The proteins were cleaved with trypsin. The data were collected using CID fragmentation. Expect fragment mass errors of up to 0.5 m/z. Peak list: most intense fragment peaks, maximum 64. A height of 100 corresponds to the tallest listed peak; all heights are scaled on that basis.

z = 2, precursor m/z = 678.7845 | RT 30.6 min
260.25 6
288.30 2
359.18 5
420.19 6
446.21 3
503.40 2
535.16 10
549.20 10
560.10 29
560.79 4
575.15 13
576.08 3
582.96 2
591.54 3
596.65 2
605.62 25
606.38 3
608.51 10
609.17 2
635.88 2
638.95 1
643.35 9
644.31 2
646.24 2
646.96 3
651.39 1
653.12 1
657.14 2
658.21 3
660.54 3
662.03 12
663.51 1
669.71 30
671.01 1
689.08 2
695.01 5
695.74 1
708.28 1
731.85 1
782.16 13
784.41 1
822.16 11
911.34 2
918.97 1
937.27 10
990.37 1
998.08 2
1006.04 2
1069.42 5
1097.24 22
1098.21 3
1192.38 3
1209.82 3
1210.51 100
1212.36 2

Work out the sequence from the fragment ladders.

The 2+ precursor at m/z 678.7845 corresponds to a neutral mass of 1355.554 Da.

y ions in order from the C-terminus, measured from water plus a proton (19.018):
y2 260.25: +241.23 = possibly L/I + Q
y3 420.19: +159.94 = C(+57.02)
y4 535.16: +114.97 = D
y5 695.01: +159.85 = C(+57.02)
y6 782.16: +87.15 = S
y8 998.08: +215.92 = possibly D + T, or E + S
Remaining mass between the last y ion and MH+: 358.48 = E with the terminal +229.16

b ladder from the N-terminus, baseline proton = 1.007:
b1 359.18: +358.17 = E with the terminal +229.16
b2 446.21: +87.03 = S
b3 575.15: +128.94 = E
b4 662.03: +86.88 = S
b5 822.16: +160.13 = C(+57.02)
b6 937.27: +115.11 = D
b7 1097.24: +159.97 = C(+57.02)
b8 1210.51: +113.27 = L/I
Taking water and the last b ion from MH+ leaves 128.04 = Q

The matched peptide is (tmt)-ESESC(cam)DC(cam)LQ, calculated mass 1355.554 Da. The masses do not tell L from I, so that choice is not read from the ladders.

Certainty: 0.99
Fragment matches: 260.25: y2, 359.18: b1, 420.19: y3, 446.21: b2, 535.16: y4, 575.15: b3, 576.08: b3 isotope, 662.03: b4, 669.71: prec-H2O(2+), 695.01: y5, 782.16: y6, 822.16: b5, 937.27: b6, 998.08: y8, 1069.42: a7, 1097.24: b7, 1098.21: b7 isotope, 1192.38: b8-H2O, 1210.51: b8